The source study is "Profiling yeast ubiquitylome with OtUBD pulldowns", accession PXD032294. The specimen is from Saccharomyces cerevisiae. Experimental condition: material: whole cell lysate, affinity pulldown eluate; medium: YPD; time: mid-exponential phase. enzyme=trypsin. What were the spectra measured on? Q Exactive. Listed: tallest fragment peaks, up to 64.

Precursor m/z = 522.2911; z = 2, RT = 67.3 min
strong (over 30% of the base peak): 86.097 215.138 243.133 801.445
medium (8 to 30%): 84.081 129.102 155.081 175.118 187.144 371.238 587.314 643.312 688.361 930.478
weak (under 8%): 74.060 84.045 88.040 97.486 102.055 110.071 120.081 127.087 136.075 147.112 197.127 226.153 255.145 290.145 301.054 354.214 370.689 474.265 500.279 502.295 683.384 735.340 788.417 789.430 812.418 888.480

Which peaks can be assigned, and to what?
86.097 Imm-L/I, 801.445 y7, 215.138 a2, 243.133 b2, 688.361 y6, 175.118 y1, 587.314 y5, 371.238 y3, 930.478 y8, 102.055 Imm-E, 74.060 Imm-T, 197.127 int PV, 354.214 y3-NH3, 500.279 y4, 84.045 Imm-E-H2O

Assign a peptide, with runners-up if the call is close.
IELTSEPVR [99%]

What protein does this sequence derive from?
ADP-ribosylation factor-binding protein GGA1 (GGA1, Q06336), residues 5 to 13.

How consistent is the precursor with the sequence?
Calculation gives m/z 522.2902, hence an error of +1.7 ppm.